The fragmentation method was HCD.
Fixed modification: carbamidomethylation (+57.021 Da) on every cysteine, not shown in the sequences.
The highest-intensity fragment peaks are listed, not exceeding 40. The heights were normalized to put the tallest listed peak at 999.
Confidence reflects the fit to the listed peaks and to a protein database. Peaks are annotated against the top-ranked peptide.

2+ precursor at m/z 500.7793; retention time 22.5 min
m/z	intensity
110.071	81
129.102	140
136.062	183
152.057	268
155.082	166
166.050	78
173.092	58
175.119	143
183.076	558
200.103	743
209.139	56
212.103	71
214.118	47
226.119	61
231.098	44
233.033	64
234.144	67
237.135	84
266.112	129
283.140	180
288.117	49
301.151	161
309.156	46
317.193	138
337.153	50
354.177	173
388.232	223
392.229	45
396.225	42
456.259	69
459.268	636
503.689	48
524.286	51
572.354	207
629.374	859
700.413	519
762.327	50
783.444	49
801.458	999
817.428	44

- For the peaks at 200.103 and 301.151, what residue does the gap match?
  The observed gap, 101.048, agrees with the residue mass of threonine (T), 101.048.

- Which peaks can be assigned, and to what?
  175.119 [y1], 317.193 [y3], 388.232 [y4], 459.268 [y5], 572.354 [y6], 629.374 [y7], 700.413 [y8], 801.458 [y9], 200.103 [b2], 301.151 [b3], 783.444 [y9-H2O], 392.229 [y9-H2O++], 456.259 [y10-H2O++], 183.076 [b2-NH3], 283.140 [b3-H2O], 354.177 [b4-H2O], 524.286 [b6-H2O], 155.082 [internal-TA-H2O], 173.092 [internal-TA], 214.118 [internal-AAA]

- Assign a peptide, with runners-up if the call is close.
  #1 AQTAGIAAAAR (near certain)